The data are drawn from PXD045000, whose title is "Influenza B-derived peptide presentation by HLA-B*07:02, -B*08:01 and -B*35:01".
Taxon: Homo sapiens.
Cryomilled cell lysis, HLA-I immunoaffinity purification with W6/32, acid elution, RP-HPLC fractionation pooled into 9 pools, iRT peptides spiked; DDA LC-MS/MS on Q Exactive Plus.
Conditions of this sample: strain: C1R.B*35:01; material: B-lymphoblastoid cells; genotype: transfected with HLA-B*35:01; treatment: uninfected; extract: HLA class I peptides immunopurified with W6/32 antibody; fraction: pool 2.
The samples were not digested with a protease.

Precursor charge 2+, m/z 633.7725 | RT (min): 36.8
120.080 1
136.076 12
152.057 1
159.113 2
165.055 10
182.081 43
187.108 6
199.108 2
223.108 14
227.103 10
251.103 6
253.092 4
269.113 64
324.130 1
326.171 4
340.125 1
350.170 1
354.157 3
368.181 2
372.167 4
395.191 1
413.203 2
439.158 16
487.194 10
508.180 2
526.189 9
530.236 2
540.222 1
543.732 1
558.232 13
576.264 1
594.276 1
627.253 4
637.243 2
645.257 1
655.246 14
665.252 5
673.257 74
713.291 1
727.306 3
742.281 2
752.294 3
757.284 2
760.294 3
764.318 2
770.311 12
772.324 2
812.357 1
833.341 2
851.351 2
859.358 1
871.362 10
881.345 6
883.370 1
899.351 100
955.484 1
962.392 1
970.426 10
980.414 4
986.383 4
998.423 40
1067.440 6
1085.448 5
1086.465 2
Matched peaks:
  182.081 y1 +Y
  269.113 y2 +S
  368.181 y3 +V
  594.276 y5 +PE
  372.167 b3 +FSH
  487.194 b4 +D
  558.232 b5 +A
  673.257 b6 +D
  770.311 b7 +P
  899.351 b8 +E
  998.423 b9 +V
  1085.448 b10 +S
  251.103 y2-H2O
  350.170 y3-H2O
  576.264 y5-H2O
  354.157 b3-H2O
  540.222 b5-H2O
  655.246 b6-H2O
  752.294 b7-H2O
  881.345 b8-H2O
  980.414 b9-H2O
  1067.440 b10-H2O
  530.236 a5
  871.362 a8
  970.426 a9
  159.113 int(VS-CO)
  187.108 int(VS)
  199.108 int(PE-CO)
  227.103 int(PE)
  253.092 int(HD)
  324.130 int(HDA)
  326.171 int(PEV)
  340.125 int(SHD)
  413.203 int(PEVS)
  439.158 int(HDAD)
  120.080 immonium F
  136.076 immonium Y
Putative IDs:
1. FSHDADPEVSY | 99%
Modified residues: none | Molecular formula: C56H75N13O21 | Intensity explained: 86% | Residues whose order the peaks leave open: F1-H3